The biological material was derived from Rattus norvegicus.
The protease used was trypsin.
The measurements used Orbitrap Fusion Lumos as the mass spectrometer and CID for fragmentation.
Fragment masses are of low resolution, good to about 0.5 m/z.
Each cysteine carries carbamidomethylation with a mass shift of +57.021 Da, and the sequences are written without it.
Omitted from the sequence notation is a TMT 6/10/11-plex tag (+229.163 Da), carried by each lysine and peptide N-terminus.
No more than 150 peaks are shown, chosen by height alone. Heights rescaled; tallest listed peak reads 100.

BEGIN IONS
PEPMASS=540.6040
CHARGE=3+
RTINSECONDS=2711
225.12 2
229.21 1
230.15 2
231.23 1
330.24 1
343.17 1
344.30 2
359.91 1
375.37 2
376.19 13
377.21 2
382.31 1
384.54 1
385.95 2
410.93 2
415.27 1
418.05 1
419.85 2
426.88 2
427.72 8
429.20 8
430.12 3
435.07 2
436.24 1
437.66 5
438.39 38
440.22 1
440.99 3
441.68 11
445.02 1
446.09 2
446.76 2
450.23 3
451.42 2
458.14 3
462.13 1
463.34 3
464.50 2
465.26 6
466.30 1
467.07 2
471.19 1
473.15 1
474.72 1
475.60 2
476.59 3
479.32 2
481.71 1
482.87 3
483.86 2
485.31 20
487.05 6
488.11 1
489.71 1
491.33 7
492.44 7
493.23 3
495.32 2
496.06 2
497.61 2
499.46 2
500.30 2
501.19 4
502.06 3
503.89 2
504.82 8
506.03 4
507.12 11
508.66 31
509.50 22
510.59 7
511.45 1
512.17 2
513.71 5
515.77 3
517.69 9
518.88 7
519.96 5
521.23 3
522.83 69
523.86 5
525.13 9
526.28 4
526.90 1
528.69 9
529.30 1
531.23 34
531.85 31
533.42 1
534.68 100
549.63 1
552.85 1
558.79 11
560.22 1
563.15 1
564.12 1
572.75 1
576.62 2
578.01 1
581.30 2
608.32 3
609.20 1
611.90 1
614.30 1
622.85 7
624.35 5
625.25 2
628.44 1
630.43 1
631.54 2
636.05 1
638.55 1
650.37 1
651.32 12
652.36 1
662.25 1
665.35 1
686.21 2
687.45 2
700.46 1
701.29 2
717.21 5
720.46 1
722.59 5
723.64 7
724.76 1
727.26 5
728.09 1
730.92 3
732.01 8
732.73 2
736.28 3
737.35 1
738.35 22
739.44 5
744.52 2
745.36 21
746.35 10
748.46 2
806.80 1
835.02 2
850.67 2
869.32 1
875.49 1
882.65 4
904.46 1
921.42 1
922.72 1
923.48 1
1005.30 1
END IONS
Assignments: 534.68: p-H2O+++; 438.39: y5++; 738.35: y4+; 745.36: b4+; 485.31: b6++; 376.19: y1+; 651.32: y3+; 441.68: b5++; 507.12: b2+ or y6++; 746.35: b4+ isotope; 429.20: y5-H2O++; 622.85: b8++; 491.33: y2+; 739.44: y4+ isotope; 608.32: b3+; 377.21: y1+ isotope; 652.36: y3+ isotope; 609.20: b3+ isotope
Shortlist:
* NYTHHSCDK - very strong
Modified residues: only the fixed ones | Theoretical neutral mass: 1618.7928 Da | Cleavages seen: 6 of 8 | Protein: Complement factor I (Cfi, Q9WUW3) | Organism: Rattus norvegicus | Measured neutral mass: 1618.790 Da | Stretches of unproven order: N1-T3